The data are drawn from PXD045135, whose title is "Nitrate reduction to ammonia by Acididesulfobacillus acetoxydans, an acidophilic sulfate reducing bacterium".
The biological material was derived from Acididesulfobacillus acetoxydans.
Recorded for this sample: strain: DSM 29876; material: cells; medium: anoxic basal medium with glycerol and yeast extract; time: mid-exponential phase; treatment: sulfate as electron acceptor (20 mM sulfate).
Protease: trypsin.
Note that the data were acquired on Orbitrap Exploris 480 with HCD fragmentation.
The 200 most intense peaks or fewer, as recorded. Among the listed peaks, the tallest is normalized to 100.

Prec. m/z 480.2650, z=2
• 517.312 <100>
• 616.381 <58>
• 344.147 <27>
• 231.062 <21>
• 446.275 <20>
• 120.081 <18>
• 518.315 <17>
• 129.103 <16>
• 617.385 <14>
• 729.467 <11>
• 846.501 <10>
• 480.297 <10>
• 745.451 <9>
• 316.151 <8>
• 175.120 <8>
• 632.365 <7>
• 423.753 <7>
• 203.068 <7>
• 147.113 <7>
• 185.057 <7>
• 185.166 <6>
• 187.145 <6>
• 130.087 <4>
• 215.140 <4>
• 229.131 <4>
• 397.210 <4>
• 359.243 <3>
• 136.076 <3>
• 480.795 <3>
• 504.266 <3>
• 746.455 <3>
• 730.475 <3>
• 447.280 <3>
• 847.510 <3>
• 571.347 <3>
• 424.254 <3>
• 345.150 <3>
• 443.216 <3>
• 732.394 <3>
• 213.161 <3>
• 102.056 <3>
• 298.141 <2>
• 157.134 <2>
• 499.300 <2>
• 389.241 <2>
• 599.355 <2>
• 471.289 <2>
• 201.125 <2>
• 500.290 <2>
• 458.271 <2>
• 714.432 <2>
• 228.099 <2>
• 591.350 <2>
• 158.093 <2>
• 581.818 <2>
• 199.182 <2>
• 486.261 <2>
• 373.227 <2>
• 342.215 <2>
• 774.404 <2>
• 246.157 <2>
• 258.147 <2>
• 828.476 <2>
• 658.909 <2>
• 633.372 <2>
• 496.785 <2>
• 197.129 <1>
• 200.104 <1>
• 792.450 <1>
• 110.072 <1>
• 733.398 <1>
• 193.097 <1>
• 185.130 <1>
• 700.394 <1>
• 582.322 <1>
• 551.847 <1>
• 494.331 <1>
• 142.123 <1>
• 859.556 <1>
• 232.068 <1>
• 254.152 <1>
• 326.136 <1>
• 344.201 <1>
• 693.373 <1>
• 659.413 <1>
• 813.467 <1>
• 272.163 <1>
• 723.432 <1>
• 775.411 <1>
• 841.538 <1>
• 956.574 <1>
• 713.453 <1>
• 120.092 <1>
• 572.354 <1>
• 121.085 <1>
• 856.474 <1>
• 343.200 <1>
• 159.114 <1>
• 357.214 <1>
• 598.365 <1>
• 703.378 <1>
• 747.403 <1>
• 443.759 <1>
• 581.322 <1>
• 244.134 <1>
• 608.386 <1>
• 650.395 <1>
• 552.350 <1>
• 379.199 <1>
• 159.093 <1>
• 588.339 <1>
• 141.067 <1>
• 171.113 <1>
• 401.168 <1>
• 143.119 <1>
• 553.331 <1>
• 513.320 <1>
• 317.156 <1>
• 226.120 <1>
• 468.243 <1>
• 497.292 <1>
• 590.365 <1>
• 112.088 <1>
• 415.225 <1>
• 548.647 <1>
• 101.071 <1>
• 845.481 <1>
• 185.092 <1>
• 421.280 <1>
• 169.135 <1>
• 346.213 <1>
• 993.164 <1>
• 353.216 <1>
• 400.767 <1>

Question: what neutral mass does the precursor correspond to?
958.515 Da, obtained as 2 × (m/z − 1.00728).

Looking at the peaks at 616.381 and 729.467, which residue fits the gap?
The gap equals 113.086 and corresponds to leucine or isoleucine (L/I), which has a residue mass of 113.084.

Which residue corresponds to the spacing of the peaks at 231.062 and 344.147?
The step is 113.085; leucine or isoleucine (L/I) has residue mass 113.084 and matches it.

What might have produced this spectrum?
DDLVASIAR
Match confidence: 99%

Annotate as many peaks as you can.
y5 517.312, y6 616.381, b3 344.147, b2 231.062, y4 446.275, y5 isotope 518.315, y6 isotope 617.385, y7 729.467, a3 316.151, y1 175.120, a2 203.068, int LV-CO 185.166, y2-NH3 229.131, y3 359.243, y7 isotope 730.475, y4 isotope 447.280, b3 isotope 345.150, b4 443.216, int LV 213.161, int IA-CO 157.134, y5-H2O 499.300, y6-NH3 599.355, int SI 201.125, y5-NH3 500.290, y1-NH3 158.093, y3-NH3 342.215, y2 246.157, int VAS 258.147, int IA 185.130, b2 isotope 232.068, int ASI-H2O 254.152, b3-H2O 326.136, int ASI 272.163, int ASIA 343.200, y6-H2O 598.365, int VA 171.113, int VA-CO 143.119, a3 isotope 317.156, Imm-R-NH3 112.088